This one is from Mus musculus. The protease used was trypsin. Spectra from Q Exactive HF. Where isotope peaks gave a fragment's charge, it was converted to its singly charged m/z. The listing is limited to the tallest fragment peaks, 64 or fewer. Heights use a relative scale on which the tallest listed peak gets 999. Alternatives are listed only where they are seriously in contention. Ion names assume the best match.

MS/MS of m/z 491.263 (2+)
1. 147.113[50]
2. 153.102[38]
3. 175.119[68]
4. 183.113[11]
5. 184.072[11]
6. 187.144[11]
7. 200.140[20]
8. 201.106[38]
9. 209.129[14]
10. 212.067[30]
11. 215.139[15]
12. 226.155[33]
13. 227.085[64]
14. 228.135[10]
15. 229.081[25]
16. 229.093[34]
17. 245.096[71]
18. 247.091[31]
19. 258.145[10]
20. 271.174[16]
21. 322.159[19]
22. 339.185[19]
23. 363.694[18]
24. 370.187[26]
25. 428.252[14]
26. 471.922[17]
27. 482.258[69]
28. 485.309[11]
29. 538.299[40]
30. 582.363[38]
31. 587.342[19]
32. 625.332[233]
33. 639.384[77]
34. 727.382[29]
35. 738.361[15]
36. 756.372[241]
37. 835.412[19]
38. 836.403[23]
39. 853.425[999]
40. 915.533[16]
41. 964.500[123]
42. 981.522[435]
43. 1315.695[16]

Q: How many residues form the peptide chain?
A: 8 residues.

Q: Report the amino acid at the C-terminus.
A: R (arginine).

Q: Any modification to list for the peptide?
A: No reportable modification.

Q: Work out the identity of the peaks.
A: 175.119 [y1 +R] | 538.299 [y4 +SYL] | 625.332 [y5 +S] | 756.372 [y6 +M] | 853.425 [y7 +P] | 226.155 [b2 +KP] | 271.174 [y2-NH3] | 738.361 [y6-H2O] | 835.412 [y7-H2O] | 836.403 [y7-NH3] | 209.129 [b2-NH3] | 339.185 [b3-H2O] | 482.258 [p-H2O 2+] | 981.522 [p]

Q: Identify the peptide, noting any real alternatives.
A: KPMSSYLR (confidence 99%)

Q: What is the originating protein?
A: Transcription factor A, mitochondrial (Tfam, P40630), residues 51 to 58.

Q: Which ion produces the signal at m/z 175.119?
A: The ion observed at m/z 175.119 is y1. It represents the last residue (R), charge 1+.